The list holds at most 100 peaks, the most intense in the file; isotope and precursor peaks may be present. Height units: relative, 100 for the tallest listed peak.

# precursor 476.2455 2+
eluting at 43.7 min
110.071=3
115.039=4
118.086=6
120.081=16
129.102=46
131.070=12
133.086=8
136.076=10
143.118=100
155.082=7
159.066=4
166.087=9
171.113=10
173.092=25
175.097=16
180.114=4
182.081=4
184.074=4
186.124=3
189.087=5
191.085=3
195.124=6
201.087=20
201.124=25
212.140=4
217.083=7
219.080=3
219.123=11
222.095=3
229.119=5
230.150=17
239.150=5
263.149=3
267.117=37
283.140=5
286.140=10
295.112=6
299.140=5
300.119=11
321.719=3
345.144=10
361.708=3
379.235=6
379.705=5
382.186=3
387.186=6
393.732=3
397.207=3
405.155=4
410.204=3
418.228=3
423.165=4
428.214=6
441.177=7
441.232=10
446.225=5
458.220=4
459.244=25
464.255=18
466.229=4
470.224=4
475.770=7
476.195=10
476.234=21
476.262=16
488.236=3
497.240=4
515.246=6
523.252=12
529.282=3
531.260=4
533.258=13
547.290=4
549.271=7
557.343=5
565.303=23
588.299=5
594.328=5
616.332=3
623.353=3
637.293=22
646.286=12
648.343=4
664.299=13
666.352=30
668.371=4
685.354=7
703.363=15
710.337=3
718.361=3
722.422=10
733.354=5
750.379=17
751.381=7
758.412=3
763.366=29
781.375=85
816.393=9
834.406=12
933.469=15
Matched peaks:
118.086,y1 +V
464.255,y4 +KSM
565.303,y5 +T
666.352,y6 +T
781.375,y7 +D
171.113,b2 +GL
286.140,b3 +D
387.186,b4 +T
488.236,b5 +T
616.332,b6 +K
703.363,b7 +S
834.406,b8 +M
547.290,y5-H2O
648.343,y6-H2O
763.366,y7-H2O
382.186,y7-H2O^2+
470.224,b5-H2O
685.354,b7-H2O
816.393,b8-H2O
143.118,a2
418.228,TTKS internal
446.225,DTTK internal
Putative IDs: {"GLDTTKSMV": "99%"}
Chemical formula: C39H70N10O15S | Calculated monoisotopic mass: 950.4743 Da | Precursor error: +2.3 ppm | Matched intensity: 36% | Backbone bonds with an ion: 7 of 8 | Species: Homo sapiens | Order not fixed by the main ion series: G1-L2
Probably mixed in: AELNGKDGF/2 at m/z 475.73, with y1 166.087, b2 201.087, b4 428.214, y4 466.229, y5 523.252, y6 637.293, y7 750.379

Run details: Sample species: Homo sapiens. Sample details: material: primary tumor tissue (colon); clinical group: colorectal signet ring cell carcinoma; extract: HLA class I peptides (W6/32 immunoprecipitation). Digestion protocol: none (no protease). The peptides were measured on Orbitrap Ascend.